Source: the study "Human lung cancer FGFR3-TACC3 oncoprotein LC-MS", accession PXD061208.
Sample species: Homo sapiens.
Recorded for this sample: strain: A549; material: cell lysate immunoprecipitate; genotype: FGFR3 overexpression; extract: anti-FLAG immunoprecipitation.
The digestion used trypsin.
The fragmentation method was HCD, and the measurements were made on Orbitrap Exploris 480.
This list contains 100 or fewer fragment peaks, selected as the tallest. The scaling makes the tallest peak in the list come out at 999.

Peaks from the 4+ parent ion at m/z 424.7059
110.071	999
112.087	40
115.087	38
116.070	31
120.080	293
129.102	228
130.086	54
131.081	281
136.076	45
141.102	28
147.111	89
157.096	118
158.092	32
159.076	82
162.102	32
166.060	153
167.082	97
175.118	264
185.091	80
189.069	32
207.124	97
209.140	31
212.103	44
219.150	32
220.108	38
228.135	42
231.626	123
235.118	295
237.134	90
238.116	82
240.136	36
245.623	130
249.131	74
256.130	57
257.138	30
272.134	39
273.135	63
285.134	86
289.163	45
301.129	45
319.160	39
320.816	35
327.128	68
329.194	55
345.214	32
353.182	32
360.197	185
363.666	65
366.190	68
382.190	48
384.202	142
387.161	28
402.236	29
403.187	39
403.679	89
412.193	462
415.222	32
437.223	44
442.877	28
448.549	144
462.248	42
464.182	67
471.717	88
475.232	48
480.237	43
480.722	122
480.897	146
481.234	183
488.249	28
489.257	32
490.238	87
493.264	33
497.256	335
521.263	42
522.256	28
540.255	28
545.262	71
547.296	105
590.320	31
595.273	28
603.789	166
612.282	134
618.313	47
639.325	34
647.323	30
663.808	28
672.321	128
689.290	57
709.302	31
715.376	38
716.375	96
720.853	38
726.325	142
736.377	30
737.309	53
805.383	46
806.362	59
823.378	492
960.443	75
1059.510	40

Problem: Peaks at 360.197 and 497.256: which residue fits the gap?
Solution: The residue matching the gap of 137.059 is histidine (H), residue mass 137.059.

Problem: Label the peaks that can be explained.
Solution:
- Imm-H, 110.071
- Imm-R-NH3, 112.087
- Imm-F, 120.080
- SA-CO internal, 131.081
- a(2), 157.096
- y(1)-NH3, 158.092
- SA internal, 159.076
- b(2)-H2O, 167.082
- y(1), 175.118
- b(2), 185.091
- PH-CO internal, 207.124
- VH-CO internal, 209.140
- PN internal, 212.103
- a(3), 228.135
- PH internal, 235.118
- VH internal, 237.134
- b(3)-H2O, 238.116
- b(5)++, 245.623
- y(4)++, 249.131
- b(3), 256.130
- HF-CO internal, 257.138
- y(2)-NH3, 272.134
- HF internal, 285.134
- y(2), 289.163
- b(6)++, 319.160
- y(8)+++, 320.816
- PND internal, 327.128
- b(4), 353.182
- y(3), 360.197
- y(6)++, 363.666
- HFV internal, 384.202
- y(7)-H2O++, 403.187
- y(7)-NH3++, 403.679
- y(7)++, 412.193
- b(8)++, 437.223
- y(11)+++, 448.549
- y(8)-H2O++, 471.717
- y(4)-NH3, 480.237
- y(8)++, 480.722
- y(12)+++, 480.897
- y(12)+++ iso1, 481.234
- b(5), 490.238
- y(4), 497.256
- HFVH internal, 521.263
- y(10)-NH3++, 595.273
- y(10)++, 603.789
- y(5), 612.282
- PHFVH internal, 618.313
- y(11)-NH3++, 663.808
- y(11)++, 672.321
- y(6)-NH3, 709.302
- y(12)++, 720.853
- y(6), 726.325
- b(7), 736.377
- y(7)-NH3, 806.362
- y(7), 823.378
- y(8), 960.443
- y(9), 1059.510

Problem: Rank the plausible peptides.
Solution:
#1 PSAPHFVHPNDHANR - 99%

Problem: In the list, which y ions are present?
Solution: y1, y2, y3, y4, y5, y6, y7, y8, y9, y10, y11 and y12.

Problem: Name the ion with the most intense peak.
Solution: The signal at m/z 110.071 corresponds to Imm-H, namely the immonium ion of histidine.